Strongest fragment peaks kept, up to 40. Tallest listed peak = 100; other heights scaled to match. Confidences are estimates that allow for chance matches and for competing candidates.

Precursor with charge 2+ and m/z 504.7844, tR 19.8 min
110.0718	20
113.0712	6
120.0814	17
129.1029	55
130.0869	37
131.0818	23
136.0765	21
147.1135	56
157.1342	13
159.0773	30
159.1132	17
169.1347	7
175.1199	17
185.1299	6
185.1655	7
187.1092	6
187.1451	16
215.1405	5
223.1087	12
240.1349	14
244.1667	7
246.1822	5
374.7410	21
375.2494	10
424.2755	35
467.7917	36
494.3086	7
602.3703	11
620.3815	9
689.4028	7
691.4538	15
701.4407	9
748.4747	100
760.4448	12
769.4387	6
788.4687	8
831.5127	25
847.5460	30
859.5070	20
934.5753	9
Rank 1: TLPVWHQK
P(correct): 85%
Other candidates: none
PTMs: none
Mass error: -1.0 ppm
Matched intensity: 25%
Order taken from the database: T1-L2, P3-Q7
Annotated peaks:
mz,ion
147.1135,y1
129.1029,y1-18
130.0869,y1-17
110.0718,imm(H)
187.1451,a2
215.1405,b2

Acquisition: The digestion used trypsin. Acquired with HCD fragmentation.